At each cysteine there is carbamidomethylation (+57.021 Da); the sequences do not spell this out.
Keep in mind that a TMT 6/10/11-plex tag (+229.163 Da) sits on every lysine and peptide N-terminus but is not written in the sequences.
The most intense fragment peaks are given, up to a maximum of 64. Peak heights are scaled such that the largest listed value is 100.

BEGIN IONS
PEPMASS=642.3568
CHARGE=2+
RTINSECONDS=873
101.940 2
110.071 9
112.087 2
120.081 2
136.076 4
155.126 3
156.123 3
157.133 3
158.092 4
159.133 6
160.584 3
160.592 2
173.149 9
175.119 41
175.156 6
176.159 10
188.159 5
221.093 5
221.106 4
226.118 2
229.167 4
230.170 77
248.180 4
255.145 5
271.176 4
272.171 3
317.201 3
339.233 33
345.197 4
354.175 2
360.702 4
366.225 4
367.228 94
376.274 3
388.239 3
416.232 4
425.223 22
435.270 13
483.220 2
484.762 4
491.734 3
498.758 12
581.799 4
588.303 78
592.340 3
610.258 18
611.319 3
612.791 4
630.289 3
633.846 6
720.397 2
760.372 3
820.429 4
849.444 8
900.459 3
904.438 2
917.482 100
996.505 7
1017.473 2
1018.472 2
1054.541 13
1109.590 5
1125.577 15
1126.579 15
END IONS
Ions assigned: 175.119 = y1 +R; 435.270 = y3 +FI; 820.429 = y6 +QQE; 917.482 = y7 +P; 367.228 = b1 +H; 592.340 = b3 +PQ; 720.397 = b4 +Q; 360.702 = b4²⁺; 849.444 = b5 +E; 425.223 = b5²⁺; 996.505 = b6 +F; 498.758 = b6²⁺; 1109.590 = b7 +I; 158.092 = y1-NH3; 271.176 = y2-NH3; 900.459 = y7-NH3; 339.233 = a1; 633.846 = parent-NH3²⁺; 226.118 = internal PQ; 354.175 = internal PQQ; 483.220 = internal PQQE; 630.289 = internal PQQEF; 110.071 = immonium H; 112.087 = immonium R-NH3; 120.081 = immonium F; 230.170 = tag ion
Best candidate: HPQQEFIR, very high
Molecular formula: C55[13C]4H91N16[15N]O15; Theoretical neutral mass: 1282.6985 Da; Precursor mass error: +0.4 ppm; Share of listed intensity explained: 63%; Backbone bonds with an ion: 7 of 7; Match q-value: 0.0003; Protein: ATP-dependent Clp protease ATP-binding subunit ClpX (clpX, A0A6P1ZF81); Position in protein: 228-235; Species: Oceanidesulfovibrio marinus; Precursor neutral mass: 1282.699 Da; Order not shown by the fragments: none

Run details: The sample was sourced from Oceanidesulfovibrio marinus. Experimental condition: run type: fraction series; strain: CS1; material: cells. Digestion enzyme: trypsin. Fragmentation by HCD; spectra measured on Q Exactive Plus.